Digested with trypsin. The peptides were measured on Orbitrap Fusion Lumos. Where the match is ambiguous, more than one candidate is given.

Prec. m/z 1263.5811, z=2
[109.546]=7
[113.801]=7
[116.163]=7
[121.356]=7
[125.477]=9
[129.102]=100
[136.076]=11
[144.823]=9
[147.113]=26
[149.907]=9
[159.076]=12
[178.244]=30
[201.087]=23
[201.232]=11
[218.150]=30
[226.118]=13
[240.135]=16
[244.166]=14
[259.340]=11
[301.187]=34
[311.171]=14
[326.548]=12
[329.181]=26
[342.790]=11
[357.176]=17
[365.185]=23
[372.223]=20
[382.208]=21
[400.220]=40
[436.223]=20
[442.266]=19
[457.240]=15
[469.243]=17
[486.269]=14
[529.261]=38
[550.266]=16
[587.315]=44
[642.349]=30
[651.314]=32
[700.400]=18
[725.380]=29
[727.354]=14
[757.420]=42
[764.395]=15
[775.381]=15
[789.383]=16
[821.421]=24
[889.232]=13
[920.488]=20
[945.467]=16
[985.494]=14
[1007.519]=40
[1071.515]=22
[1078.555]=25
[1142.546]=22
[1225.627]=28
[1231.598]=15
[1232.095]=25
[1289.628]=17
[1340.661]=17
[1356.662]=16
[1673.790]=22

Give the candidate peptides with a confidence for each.
  AEKAELM[Oxidation]GYNNFASYGLTNAM[Oxidation]AK	very strong, 99%

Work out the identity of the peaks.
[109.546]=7 unknown
[113.801]=7 unknown
[116.163]=7 unknown
[121.356]=7 unknown
[125.477]=9 unknown
[129.102]=100 y1-H2O
[136.076]=11 imm(Y)
[144.823]=9 unknown
[147.113]=26 y1
[149.907]=9 unknown
[159.076]=12 unknown
[178.244]=30 unknown
[201.087]=23 b2
[201.232]=11 unknown
[218.150]=30 y2
[226.118]=13 unknown
[240.135]=16 unknown
[244.166]=14 unknown
[259.340]=11 unknown
[301.187]=34 a3
[311.171]=14 b3-H2O
[326.548]=12 unknown
[329.181]=26 b3
[342.790]=11 unknown
[357.176]=17 unknown
[365.185]=23 y3
[372.223]=20 a4
[382.208]=21 b4-H2O
[400.220]=40 b4
[436.223]=20 y4
[442.266]=19 KAEL internal
[457.240]=15 unknown
[469.243]=17 unknown
[486.269]=14 y5-CH4SO
[529.261]=38 b5
[550.266]=16 y5
[587.315]=44 y6-CH4SO
[642.349]=30 b6
[651.314]=32 y6
[700.400]=18 y7-CH4SO
[725.380]=29 b7-CH4SO
[727.354]=14 unknown
[757.420]=42 y8-CH4SO
[764.395]=15 y7
[775.381]=15 unknown
[789.383]=16 b7
[821.421]=24 y8
[889.232]=13 unknown
[920.488]=20 y9-CH4SO
[945.467]=16 b9-CH4SO
[985.494]=14 unknown
[1007.519]=40 y10-CH4SO
[1071.515]=22 y10
[1078.555]=25 y11-CH4SO
[1142.546]=22 y11
[1225.627]=28 y12-CH4SO
[1231.598]=15 unknown
[1232.095]=25 unknown
[1289.628]=17 y12
[1340.661]=17 unknown
[1356.662]=16 unknown
[1673.790]=22 y16-CH4SO

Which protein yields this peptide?
M3 family peptidase (D2S45_04730, A0A424Z924), residues 302 to 324; number of other genes with the same peptide: 13.

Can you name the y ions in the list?
y1, y2, y3, y4, y5, y6, y7, y8, y10, y11 and y12.